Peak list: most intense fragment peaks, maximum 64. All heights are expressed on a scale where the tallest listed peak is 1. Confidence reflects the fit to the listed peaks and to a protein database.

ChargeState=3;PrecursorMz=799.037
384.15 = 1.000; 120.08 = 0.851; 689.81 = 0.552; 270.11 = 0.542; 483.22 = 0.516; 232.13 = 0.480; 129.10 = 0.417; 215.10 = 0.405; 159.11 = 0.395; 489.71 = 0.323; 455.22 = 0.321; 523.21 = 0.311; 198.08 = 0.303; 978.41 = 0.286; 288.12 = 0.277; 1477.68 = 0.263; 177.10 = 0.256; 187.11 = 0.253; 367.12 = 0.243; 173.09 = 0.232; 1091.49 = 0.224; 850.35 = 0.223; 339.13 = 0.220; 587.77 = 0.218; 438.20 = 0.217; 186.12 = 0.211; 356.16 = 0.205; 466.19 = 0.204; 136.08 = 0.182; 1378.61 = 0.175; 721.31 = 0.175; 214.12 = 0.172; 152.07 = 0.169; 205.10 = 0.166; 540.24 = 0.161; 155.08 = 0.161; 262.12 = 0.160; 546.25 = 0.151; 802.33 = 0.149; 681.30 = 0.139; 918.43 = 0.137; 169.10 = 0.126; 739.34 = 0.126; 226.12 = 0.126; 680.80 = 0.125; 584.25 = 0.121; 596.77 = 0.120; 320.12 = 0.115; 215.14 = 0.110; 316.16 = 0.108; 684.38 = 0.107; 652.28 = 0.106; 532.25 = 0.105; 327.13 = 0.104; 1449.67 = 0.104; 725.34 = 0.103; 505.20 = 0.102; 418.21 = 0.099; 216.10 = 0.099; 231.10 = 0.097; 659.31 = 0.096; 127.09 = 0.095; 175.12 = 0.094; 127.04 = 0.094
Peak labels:
m/z 232.13: y2 +NV
m/z 918.43: y9
m/z 187.11: b2 +SV
m/z 584.25: b5 +EMH
m/z 721.31: b6 +H
m/z 850.35: b7 +E
m/z 978.41: b8 +Q
m/z 489.71: b8++
m/z 1091.49: b9 +L
m/z 546.25: b9++
m/z 596.77: b10++ +T
m/z 1378.61: b12 +EG
m/z 689.81: b12++
m/z 1477.68: b13 +V
m/z 739.34: b13++
m/z 214.12: y2-H2O
m/z 215.10: y2-NH3
m/z 418.21: y4-H2O
m/z 169.10: b2-H2O
m/z 587.77: b10-H2O++
m/z 652.28: b11-H2O++
m/z 680.80: b12-H2O++
m/z 681.30: b12-NH3++
m/z 159.11: a2
m/z 1449.67: a13
m/z 127.09: internal PG-CO
m/z 155.08: internal PG
m/z 177.10: internal GF-CO
m/z 205.10: internal GF
m/z 215.14: internal LT
m/z 231.10: internal TE
m/z 262.12: internal FN
m/z 270.11: internal PGD
m/z 288.12: internal TEG
m/z 384.15: internal PGDN
m/z 483.22: internal PGDNV
m/z 540.24: internal PGDNVG
m/z 120.08: immonium F
Best match: SVEMHHEQLTEGVPGDNVGFNV, secure, 99%
Formula: C102H155N29O36S
Theoretical neutral mass: 2394.0910 Da
Bond coverage: 10 of 21
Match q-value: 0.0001
Measured neutral mass: 2394.089 Da
Cleavage: one end was not made by the enzyme

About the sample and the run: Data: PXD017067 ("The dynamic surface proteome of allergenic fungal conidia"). Sample details: organism: Alternaria alternata; material: resting conidia. Digest: trypsin. Spectra were acquired on Q Exactive.